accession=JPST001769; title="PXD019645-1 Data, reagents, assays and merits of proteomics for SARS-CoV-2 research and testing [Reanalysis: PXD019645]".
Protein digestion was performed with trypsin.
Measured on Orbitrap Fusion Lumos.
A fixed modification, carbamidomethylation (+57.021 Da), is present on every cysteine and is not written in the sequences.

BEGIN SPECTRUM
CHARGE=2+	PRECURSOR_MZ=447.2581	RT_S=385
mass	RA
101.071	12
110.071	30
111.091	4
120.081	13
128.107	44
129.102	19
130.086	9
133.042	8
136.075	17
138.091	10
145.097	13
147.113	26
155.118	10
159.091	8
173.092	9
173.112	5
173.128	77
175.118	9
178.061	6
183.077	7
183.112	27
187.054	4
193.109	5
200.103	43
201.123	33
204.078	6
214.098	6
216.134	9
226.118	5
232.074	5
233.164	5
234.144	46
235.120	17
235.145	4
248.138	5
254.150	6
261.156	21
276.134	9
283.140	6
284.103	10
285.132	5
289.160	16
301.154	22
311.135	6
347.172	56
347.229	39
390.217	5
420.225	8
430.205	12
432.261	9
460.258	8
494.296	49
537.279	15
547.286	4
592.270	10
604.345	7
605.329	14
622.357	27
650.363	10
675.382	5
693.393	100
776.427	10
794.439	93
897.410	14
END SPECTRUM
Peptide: VTAQFISK
Match confidence: 99%
Lower-ranked matches: none close
PTMs: none; Calculated monoisotopic mass: 892.5018 Da; Share of listed intensity explained: 67%; Cleavages seen: 7 of 7; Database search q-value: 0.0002; Residues whose order the peaks leave open: none
Peak identities: y_1 at 147.113 | y_2 at 234.144 | y_3 at 347.229 | y_4 at 494.296 | y_5 at 622.357 | y_6 at 693.393 | y_7 at 794.439 | b_2 at 201.123 | b_5 at 547.286 | y_1-H2O at 129.102 | y_1-NH3 at 130.086 | y_2-H2O at 216.134 | y_5-H2O at 604.345 | y_5-NH3 at 605.329 | y_6-H2O at 675.382 | y_7-H2O at 776.427 | b_2-H2O at 183.112 | b_3-H2O at 254.150 | a_2 at 173.128 | int(TA-CO) at 145.097 | int(TA) at 173.092 | int(AQ) at 200.103 | int(QF-CO) at 248.138 | int(QF) at 276.134 | int(AQF) at 347.172 | int(AQFI) at 460.258 | Imm-Q at 101.071 | Imm-F at 120.081